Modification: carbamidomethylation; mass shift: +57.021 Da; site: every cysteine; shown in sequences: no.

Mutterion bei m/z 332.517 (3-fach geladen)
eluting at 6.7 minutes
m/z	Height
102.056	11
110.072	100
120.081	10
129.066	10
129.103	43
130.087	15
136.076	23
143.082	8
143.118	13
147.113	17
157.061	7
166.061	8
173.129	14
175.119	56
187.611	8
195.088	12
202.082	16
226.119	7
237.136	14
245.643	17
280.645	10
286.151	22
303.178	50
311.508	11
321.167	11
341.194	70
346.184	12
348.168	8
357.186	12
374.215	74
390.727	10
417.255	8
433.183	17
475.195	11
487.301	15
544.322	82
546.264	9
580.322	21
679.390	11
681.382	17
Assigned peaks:
175.119  y1
303.178  y2
374.215  y3
187.611  y3^2+
487.301  y4
544.322  y5
681.382  y6
341.194  y6^2+
390.727  y7^2+
286.151  y2-NH3
357.186  y3-NH3
195.088  internal HG
237.136  internal VH
110.072  imm H
Potential peptides:
1) NTVHGLAQR, 99%
Modified residues: none | Chemical formula: C41H70N16O13 | Calculated mass: 994.5308 Da | Cleavages seen: 7 of 8 | Protein: Uncharacterized protein (PF3D7_1358400, A0A5K1K9A9) | Position in protein: 30-38 | Species: Plasmodium falciparum | Precursor neutral mass: 994.529 Da | Order not shown by the fragments: N1-T2

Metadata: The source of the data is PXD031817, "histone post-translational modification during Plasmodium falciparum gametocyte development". The sample derives from Plasmodium falciparum 3D7. The study characterizes histone post-translational modifications in Plasmodium falciparum gametocytes across development. Histones were extracted from early (day 4, stage II), middle (day 8, stage III-IV) and late (day 12, stage V) gametocytes and analysed by mass spectrometry. The sample: strain: 3D7; material: gametocytes; extract: acid-extracted histones, in-gel digest. Proteolysis was carried out with trypsin. Measurements were performed with Q Exactive Plus as the instrument.